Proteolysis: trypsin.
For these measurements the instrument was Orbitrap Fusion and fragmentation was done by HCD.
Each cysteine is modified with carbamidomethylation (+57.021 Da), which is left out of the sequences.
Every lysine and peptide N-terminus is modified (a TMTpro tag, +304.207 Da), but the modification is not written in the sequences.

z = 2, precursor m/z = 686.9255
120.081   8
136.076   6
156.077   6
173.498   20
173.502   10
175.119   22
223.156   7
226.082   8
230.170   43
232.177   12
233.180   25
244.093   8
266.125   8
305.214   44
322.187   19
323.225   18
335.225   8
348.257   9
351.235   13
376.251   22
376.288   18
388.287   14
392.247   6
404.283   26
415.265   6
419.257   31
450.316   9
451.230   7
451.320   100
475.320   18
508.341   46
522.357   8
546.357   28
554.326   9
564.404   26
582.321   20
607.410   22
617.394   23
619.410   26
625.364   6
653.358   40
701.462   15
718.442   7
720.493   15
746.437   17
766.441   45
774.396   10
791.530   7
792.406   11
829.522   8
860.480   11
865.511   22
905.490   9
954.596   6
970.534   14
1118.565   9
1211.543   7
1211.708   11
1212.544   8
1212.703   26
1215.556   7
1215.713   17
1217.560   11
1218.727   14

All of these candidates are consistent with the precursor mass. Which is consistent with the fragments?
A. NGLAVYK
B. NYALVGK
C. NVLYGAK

NYALVGK, listed as B.

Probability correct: 99%
Annotation: [(136.076, "Y immonium"), (305.214, "intact tag"), (419.257, "b1"), (451.320, "y1"), (508.341, "y2"), (554.326, "a2"), (582.321, "b2"), (607.410, "y3"), (625.364, "a3"), (653.358, "b3"), (720.493, "y4"), (766.441, "b4"), (791.530, "y5"), (865.511, "b5"), (954.596, "y6")]